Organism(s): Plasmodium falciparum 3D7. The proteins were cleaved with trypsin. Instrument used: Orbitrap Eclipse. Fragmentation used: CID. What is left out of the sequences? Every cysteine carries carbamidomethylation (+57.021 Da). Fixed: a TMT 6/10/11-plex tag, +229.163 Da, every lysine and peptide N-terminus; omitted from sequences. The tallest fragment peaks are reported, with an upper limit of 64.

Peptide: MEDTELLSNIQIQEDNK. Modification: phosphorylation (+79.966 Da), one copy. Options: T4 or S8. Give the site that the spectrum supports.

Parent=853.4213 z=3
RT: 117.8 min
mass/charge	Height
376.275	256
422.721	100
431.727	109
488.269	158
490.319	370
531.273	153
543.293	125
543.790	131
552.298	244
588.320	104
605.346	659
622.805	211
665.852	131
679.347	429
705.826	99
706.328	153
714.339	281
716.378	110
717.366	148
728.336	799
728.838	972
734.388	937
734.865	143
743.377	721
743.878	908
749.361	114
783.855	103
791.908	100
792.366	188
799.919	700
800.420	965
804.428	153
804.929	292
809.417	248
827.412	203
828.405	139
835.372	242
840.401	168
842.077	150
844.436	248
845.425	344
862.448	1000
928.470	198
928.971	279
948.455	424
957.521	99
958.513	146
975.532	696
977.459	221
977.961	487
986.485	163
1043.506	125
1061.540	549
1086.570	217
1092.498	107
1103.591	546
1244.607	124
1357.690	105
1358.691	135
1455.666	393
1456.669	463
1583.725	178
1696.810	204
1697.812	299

It is S8, and not T4, that fits b5 at 835.372, b6 at 948.455 and b7 at 1061.540. MEDTELLS(ph)NIQIQEDNK, modified at S8.

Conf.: almost certain
Ion assignments:
ion	m/z
y1	376.275
y5-18^2+	422.721
y5^2+	431.727
y6^2+	488.269
y2	490.319
y7-18^2+	543.293
y7-17^2+	543.790
y7^2+	552.298
y3-17	588.320
y3	605.346
b4	706.328
y4-18	716.378
y4-17	717.366
y4	734.388
y10^2+	749.361
b5	835.372
y5-18	844.436
y5-17	845.425
y5	862.448
b6	948.455
y6-18	957.521
y6-17	958.513
y6	975.532
b7	1061.540
y7-17	1086.570
y7	1103.591
b9-98	1244.607
b10-98	1357.690
b10-98 13C	1358.691
b10	1455.666
b10 13C	1456.669
b11	1583.725
b12	1696.810
b12 13C	1697.812